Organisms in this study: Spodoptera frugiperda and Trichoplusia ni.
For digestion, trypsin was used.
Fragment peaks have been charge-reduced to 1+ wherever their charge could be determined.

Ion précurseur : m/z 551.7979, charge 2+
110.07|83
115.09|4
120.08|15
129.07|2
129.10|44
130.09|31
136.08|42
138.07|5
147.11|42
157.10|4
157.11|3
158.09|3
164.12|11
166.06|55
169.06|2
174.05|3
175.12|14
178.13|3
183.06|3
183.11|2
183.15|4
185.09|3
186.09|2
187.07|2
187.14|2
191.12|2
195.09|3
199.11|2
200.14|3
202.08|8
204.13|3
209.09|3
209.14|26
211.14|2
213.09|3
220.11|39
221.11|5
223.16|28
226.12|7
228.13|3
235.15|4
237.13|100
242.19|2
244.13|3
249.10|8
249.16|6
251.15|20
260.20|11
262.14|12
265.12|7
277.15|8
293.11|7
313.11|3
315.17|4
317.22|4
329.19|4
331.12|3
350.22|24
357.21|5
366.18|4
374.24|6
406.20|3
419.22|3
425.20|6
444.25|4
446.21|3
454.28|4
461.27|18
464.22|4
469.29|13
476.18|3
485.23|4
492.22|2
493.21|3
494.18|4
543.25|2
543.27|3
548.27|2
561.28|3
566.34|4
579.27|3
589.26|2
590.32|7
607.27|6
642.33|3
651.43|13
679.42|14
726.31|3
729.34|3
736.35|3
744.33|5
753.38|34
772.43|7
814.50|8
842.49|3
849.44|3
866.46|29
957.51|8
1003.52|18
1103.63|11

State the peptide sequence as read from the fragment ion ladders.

The precursor, m/z 551.7979 with charge state 2+, has neutral mass 1101.581 Da.

The y-ion series, read from the C-terminus, with a start of 19.018 (water plus a proton):
y1 147.11: +128.09 = K
y2 260.20: +113.09 = L/I
y3 374.24: +114.04 = N
y4 461.27: +87.03 = S
y6 753.38: +292.11 = a mass that would fit E + Y
y7 866.46: +113.08 = L/I
y8 1003.52: +137.06 = H
MH+ minus the last y ion: 99.07 = V

b series, reading in from the N-terminus, initial value a proton (1.007):
b2 237.13: +236.12 = a mass that would fit H + V
b3 350.22: +113.09 = L/I
b5 642.33: +292.11 = a mass that would fit E + Y

Reading, N- to C-terminus: VHL<292.11>SNLK (unresolved stretches are given as masses). L is written for L/I.

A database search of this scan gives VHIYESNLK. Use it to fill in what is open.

YE accounts for the 292.11 gap (calc. 292.106).
Calculated mass 1101.582 Da; observed 1101.581 Da.

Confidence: near certain, 99%
Peaks accounted for:
| m/z | ion |
|---|---|
| 110.07 | Imm-H |
| 129.10 | y1-H2O |
| 130.09 | y1-NH3 |
| 136.08 | Imm-Y |
| 147.11 | y1 |
| 200.14 | internal NL-CO |
| 202.08 | internal SN |
| 209.14 | a2 |
| 223.16 | internal HI-CO |
| 228.13 | internal NL |
| 237.13 | b2 |
| 242.19 | y2-H2O |
| 249.16 | internal IY-CO |
| 251.15 | internal HI |
| 260.20 | y2 |
| 265.12 | internal YE-CO |
| 277.15 | internal IY |
| 293.11 | internal YE |
| 313.11 | internal ESN-H2O |
| 315.17 | internal SNL |
| 331.12 | internal ESN |
| 350.22 | b3 |
| 357.21 | y3-NH3 |
| 374.24 | y3 |
| 406.20 | internal IYE |
| 444.25 | y4-NH3 |
| 461.27 | y4 |
| 642.33 | b5 |
| 736.35 | y6-NH3 |
| 753.38 | y6 |
| 849.44 | y7-NH3 |
| 866.46 | y7 |
| 1003.52 | y8 |